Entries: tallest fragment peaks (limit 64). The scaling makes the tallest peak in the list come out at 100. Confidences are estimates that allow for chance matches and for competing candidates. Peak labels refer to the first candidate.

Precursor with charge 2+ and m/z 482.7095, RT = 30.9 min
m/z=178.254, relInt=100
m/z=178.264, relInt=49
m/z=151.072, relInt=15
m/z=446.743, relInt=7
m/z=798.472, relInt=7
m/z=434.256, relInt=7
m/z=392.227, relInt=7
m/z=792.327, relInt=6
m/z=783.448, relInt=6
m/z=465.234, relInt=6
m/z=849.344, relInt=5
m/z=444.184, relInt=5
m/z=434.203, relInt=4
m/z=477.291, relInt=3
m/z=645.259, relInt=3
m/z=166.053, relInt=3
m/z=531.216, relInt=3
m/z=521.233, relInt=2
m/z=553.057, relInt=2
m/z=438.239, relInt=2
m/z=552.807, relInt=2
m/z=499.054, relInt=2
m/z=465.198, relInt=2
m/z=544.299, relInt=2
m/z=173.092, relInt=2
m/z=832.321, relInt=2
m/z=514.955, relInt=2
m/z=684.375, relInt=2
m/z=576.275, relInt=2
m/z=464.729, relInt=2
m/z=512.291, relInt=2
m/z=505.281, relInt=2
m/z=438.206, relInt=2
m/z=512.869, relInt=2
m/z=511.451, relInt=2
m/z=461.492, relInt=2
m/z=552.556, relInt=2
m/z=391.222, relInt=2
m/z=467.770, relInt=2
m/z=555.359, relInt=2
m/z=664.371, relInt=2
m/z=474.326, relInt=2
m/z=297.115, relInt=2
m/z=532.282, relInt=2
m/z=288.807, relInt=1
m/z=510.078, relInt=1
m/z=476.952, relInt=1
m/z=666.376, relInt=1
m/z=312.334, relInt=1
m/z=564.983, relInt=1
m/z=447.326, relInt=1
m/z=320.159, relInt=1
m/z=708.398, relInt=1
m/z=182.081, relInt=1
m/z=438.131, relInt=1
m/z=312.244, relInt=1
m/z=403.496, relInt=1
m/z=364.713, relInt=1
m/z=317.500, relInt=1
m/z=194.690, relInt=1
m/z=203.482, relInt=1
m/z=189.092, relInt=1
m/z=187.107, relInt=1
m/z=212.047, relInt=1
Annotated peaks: y2 (173.092), y3 (320.159), y4 (434.203), b4 (444.184), y5 (521.233), b5 (531.216), b6 (645.259), b7 (792.327), b8-NH3 (832.321), b8 (849.344)
Rank 1: NNQSSNFGP (90%)
Chemical formula: C39H57N13O16
Calculated mass: 963.4046 Da
Mass error: -0.2 ppm
Cleavages seen: 5 of 8
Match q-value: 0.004
Neutral mass: 963.404 Da

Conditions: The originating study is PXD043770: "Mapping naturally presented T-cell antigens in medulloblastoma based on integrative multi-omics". Taxon: Homo sapiens. Sample details: material: brain tumor tissue; clinical group: medulloblastoma; extract: HLA class I immunoprecipitation (W6/32). The workflow contained no protease digestion step. The spectra come from Orbitrap Fusion Lumos, and fragmentation was by CID.